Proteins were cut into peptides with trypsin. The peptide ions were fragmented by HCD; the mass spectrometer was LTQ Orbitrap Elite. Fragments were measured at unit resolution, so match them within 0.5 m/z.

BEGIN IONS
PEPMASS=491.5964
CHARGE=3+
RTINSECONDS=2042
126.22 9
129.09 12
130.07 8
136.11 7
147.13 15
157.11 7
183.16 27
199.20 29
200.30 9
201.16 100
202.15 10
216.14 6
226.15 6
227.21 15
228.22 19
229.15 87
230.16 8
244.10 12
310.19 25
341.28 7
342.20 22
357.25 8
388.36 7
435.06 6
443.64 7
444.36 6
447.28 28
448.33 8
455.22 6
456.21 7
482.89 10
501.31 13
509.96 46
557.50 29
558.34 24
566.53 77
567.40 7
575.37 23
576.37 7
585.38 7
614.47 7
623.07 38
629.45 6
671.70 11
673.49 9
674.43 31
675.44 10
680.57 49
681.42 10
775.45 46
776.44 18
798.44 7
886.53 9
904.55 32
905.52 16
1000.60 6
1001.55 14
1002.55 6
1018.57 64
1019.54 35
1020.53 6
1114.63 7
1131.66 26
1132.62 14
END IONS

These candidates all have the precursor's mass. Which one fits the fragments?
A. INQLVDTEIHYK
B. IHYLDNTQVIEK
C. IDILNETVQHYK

C

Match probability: 0.99
Assignments: a2 201.16; b2 229.15; y9(2+) 566.53; y8 1018.57; y11(2+) 680.57; y8(2+) 509.96; y6 775.45; y10(2+) 623.07; y8 isotope 1019.54; y7 904.55; y5 674.43; y9-18(2+) 557.50; y3 447.28; y9 1131.66; y2 310.19; y4 575.37; b3 342.20; b4(2+) 228.22; y6 isotope 776.44; y7 isotope 905.52; y1 147.13; y8-17 1001.55; y9 isotope 1132.62; y1-18 129.09; y5 isotope 675.44; y7-18 886.53; y3 isotope 448.33; y4 isotope 576.37; immonium Y 136.11; y6(2+) 388.36; y9-17 1114.63; b4 455.22; y8-18 1000.60; y8-17 isotope 1002.55